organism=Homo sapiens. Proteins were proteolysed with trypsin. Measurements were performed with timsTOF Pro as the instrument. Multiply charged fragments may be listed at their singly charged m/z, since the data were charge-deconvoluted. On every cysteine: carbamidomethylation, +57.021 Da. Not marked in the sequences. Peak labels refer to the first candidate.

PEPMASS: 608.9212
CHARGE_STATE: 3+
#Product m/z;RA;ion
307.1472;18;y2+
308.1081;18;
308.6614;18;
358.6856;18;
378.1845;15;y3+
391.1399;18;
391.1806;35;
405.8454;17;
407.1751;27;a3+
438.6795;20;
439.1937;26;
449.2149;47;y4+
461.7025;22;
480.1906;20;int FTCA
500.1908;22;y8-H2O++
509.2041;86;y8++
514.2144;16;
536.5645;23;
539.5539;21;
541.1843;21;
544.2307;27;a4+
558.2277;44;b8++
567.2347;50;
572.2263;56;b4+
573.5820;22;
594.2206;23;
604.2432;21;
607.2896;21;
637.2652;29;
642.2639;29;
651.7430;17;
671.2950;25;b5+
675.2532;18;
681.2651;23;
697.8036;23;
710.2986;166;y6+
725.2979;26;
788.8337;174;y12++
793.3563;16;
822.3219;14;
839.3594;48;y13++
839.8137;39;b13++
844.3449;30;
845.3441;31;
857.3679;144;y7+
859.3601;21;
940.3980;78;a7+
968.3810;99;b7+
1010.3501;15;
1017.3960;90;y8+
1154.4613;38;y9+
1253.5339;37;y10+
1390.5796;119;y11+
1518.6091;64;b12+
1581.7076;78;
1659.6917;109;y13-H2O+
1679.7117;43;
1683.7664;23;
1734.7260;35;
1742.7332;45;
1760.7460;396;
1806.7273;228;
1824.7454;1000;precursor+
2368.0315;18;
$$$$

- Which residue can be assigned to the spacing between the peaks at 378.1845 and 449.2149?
  Measured gap 71.0304 versus residue mass 71.0371: a match to alanine (A).

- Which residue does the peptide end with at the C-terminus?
  Lysine (K).

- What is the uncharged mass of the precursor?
  Taking the proton mass 1.00728 off the m/z and then multiplying by 3 gives 1823.742 Da.

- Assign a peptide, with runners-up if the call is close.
  #1 M[Oxidation]TWHVHCFTCAACK - 0.99

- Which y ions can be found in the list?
  y2, y3, y4, y6, y7, y8, y9, y10, y11, y12 and y13.

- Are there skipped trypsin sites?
  Zero missed sites.